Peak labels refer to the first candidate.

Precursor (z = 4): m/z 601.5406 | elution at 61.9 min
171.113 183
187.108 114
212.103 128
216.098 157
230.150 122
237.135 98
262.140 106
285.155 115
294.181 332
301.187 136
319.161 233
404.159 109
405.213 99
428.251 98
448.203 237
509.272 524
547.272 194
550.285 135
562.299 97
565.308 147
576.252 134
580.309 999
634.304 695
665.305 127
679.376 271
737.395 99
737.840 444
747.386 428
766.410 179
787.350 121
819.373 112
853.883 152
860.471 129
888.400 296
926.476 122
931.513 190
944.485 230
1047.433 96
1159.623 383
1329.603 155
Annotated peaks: 580.309 y(5)+, 509.272 y(4)+, 737.840 b(15)++, 294.181 y(2)+, 679.376 y(6)+, 171.113 int(GL), 766.410 y(7)+, 216.098 b(3)+, 853.883 b(17)-H2O++, 565.308 b(6)+, 550.285 b(12)++, 187.108 int(SV), 819.373 b(16)++, 405.213 y(3)-NH3+, 737.395 b(8)+, 428.251 b(5)+, 237.135 int(VH), 562.299 y(5)-H2O+
Proposed sequence: GTGLVHTAPAHGMEDYSVASQFK
Reliability: 99%
Also possible: none found
Modifications: none; Error: +0.3 ppm; Intensity explained: 49%; Backbone bonds with an ion: 11 of 22; Organism: Dicentrarchus labrax; Measured neutral mass: 2402.133 Da; Stretches of unproven order: G1-G3, L4-V5, T7-A8, P9-G12, M13-D15, S20-Q21, F22-K23

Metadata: The sample was prepared from Dicentrarchus labrax. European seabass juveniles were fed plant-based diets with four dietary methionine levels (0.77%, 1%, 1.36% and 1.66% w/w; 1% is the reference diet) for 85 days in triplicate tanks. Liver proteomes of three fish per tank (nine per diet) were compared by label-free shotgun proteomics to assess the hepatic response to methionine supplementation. Conditions of this sample: material: liver; time: 85 days of feeding. Proteolytic enzyme: trypsin. Mass spectrometer: Q Exactive.